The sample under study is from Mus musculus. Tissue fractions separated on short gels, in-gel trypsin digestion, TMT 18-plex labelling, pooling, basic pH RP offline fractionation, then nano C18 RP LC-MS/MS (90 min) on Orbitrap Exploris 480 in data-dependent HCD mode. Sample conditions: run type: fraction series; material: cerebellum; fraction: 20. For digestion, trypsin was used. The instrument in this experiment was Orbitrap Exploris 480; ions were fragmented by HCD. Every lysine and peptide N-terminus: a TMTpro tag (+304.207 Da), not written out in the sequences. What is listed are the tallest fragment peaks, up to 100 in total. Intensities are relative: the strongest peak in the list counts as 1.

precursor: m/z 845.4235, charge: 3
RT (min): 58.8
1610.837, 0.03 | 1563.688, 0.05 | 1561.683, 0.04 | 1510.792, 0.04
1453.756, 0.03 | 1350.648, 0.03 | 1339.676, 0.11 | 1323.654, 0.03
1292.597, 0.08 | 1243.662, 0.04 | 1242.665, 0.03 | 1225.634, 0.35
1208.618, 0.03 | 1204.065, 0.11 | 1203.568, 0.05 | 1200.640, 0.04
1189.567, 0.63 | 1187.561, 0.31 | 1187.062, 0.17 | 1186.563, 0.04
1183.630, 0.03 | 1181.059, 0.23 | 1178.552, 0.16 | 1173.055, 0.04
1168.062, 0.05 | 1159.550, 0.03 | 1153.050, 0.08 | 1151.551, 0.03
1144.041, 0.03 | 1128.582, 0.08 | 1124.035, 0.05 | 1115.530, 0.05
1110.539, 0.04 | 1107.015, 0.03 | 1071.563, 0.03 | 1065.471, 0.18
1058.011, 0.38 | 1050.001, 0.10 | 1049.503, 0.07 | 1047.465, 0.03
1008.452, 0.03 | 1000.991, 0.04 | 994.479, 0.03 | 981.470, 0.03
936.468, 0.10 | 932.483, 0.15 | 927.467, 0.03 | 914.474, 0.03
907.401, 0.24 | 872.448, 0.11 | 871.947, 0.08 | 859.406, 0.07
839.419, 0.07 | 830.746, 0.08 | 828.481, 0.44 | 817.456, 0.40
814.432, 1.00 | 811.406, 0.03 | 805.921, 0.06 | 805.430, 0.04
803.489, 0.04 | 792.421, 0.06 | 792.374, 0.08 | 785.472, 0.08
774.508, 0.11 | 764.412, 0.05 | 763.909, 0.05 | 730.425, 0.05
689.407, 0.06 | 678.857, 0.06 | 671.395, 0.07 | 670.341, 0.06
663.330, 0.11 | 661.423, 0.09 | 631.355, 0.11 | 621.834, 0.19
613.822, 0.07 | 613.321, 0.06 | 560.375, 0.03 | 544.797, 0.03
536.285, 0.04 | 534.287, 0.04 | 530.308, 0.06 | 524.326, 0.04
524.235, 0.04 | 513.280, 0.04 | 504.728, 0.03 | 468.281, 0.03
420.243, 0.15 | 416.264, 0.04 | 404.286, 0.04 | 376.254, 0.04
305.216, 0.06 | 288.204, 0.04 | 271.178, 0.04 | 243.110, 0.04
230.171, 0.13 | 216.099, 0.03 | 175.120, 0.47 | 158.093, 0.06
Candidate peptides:
* DNEEDTGLNPGRDSVTNQIR [very high]
Modified residues: only the fixed ones; Chemical formula: C96[13C]7H169N31[15N]2O41; Calculated mass: 2533.2329 Da; Explained intensity: 62%; Bonds covered: 18 of 19; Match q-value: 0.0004; Protein's organism: Mus musculus; Observed mass: 2533.249 Da; Order not fixed by the main ion series: P10-G11
What each peak is:
175.120 y(1)
288.204 y(2)
416.264 y(3)
530.308 y(4)
631.355 y(5)
730.425 y(6)
817.456 y(7)
932.483 y(8)
544.797 y(9)++
1242.665 y(11)
621.834 y(11)++
678.857 y(12)++
763.909 y(14)++
814.432 y(15)++
871.947 y(16)++
936.468 y(17)++
1000.991 y(18)++
1058.011 y(19)++
420.243 b(1)
534.287 b(2)
663.330 b(3)
792.374 b(4)
907.401 b(5)
1008.452 b(6)
1065.471 b(7)
1178.552 b(8)
1292.597 b(9)
859.406 b(13)++
1124.035 b(18)++
158.093 y(1)-NH3
271.178 y(2)-NH3
513.280 y(4)-NH3
914.474 y(8)-H2O
1071.563 y(9)-NH3
536.285 y(9)-NH3++
1128.582 y(10)-NH3
1225.634 y(11)-NH3
613.321 y(11)-NH3++
1339.676 y(12)-NH3
670.341 y(12)-NH3++
1610.837 y(15)-NH3
805.430 y(15)-H2O++
805.921 y(15)-NH3++
927.467 y(17)-H2O++
1049.503 y(19)-NH3++
1047.465 b(7)-H2O
839.419 p-H2O+++
216.099 int TN
243.110 int NQ
305.216 cleaved tag
613.822 y(11)-NH3++ 13C
764.412 y(14)++ 13C
872.448 y(16)++ 13C
1050.001 y(19)-NH3++ 13C
1243.662 y(11) 13C